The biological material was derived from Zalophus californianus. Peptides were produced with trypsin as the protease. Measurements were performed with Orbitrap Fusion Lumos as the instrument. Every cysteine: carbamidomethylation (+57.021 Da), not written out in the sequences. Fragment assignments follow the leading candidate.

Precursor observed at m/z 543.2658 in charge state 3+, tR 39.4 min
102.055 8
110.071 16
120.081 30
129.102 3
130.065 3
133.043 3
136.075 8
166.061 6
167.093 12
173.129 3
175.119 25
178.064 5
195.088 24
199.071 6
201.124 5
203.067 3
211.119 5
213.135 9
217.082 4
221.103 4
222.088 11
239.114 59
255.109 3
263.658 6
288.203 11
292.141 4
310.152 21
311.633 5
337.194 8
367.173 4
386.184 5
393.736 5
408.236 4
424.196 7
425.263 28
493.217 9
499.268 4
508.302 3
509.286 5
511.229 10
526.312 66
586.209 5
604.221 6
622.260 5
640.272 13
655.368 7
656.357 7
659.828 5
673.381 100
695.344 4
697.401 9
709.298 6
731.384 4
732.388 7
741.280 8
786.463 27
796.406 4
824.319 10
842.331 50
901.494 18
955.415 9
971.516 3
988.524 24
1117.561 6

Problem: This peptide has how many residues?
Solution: 15 residues in total.

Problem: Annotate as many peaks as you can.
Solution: 175.119 [y1+ +R], 288.203 [y2+ +L], 425.263 [y3+ +H], 213.135 [y3++], 526.312 [y4+ +T], 263.658 [y4++], 673.381 [y5+ +F], 337.194 [y5++], 786.463 [y6+ +I], 393.736 [y6++], 901.494 [y7+ +D], 988.524 [y8+ +S], 1117.561 [y9+ +E], 659.828 [y12++ +GGS], 695.344 [y13++ +A], 239.114 [b2+ +TH], 310.152 [b3+ +A], 367.173 [b4+ +G], 424.196 [b5+ +G], 511.229 [b6+ +S], 640.272 [b7+ +E], 842.331 [b9+ +SD], 955.415 [b10+ +I], 408.236 [y3-NH3+], 508.302 [y4-H2O+], 509.286 [y4-NH3+], 655.368 [y5-H2O+], 656.357 [y5-NH3+], 221.103 [b2-H2O+], 292.141 [b3-H2O+], 493.217 [b6-H2O+], 622.260 [b7-H2O+], 311.633 [b7-H2O++], 709.298 [b8-H2O+], 824.319 [b9-H2O+], 211.119 [a2+], 199.071 [internal SE-H2O], 203.067 [internal SD], 217.082 [internal SE], 386.184 [internal FTH], 499.268 [internal IFTH], 102.055 [imm E], 110.071 [imm H], 120.081 [imm F]

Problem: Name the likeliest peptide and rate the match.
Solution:
1. THAGGSESDIFTHLR - 0.99

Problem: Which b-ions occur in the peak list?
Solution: b2, b3, b4, b5, b6, b7, b9 and b10.